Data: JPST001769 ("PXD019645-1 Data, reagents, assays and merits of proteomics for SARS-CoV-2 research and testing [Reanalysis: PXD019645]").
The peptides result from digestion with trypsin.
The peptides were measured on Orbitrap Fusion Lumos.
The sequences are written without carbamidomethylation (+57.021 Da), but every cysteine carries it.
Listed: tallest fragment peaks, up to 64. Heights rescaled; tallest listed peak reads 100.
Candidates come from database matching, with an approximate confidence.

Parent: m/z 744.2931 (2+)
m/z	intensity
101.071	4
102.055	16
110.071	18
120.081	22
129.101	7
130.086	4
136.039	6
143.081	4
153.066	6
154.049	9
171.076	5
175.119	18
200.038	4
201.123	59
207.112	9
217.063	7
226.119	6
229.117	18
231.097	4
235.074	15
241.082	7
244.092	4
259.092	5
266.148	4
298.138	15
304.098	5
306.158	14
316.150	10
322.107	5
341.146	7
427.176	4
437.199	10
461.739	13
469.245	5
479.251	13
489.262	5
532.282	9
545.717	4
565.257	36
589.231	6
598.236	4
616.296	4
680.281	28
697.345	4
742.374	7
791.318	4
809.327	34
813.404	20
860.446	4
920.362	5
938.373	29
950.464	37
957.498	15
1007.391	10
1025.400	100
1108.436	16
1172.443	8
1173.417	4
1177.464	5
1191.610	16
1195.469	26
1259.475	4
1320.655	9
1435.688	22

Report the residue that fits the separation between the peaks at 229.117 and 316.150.
For a gap of 87.033, the match is serine (S), with residue mass 87.032.

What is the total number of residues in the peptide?
12 residues in total.

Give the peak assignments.
175.119  y1
306.158  y2
437.199  y3
565.257  y4
680.281  y5
809.327  y6
938.373  y7
1025.400  y8
1172.443  y9
1259.475  y10
229.117  b2
316.150  b3
791.318  y6-H2O
920.362  y7-H2O
1007.391  y8-H2O
1108.436  y9-CH4SO
1195.469  y10-CH4SO
298.138  b3-H2O
201.123  a2
217.063  internal SM[Oxidation]-H2O
231.097  internal EE-CO
235.074  internal SM[Oxidation]
241.082  internal EE-H2O
244.092  internal DQ
259.092  internal EE
322.107  internal SM[Oxidation]S
101.071  imm Q
102.055  imm E

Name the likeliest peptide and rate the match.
{"DLSM[Oxidation]SEEDQMMR": "99%"}

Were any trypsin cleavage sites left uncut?
No.

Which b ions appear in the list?
b2 and b3.

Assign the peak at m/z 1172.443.
The peak at m/z 1172.443 is the ion y9, which here means the last 9 residues (MSEEDQMMR), charge 1+.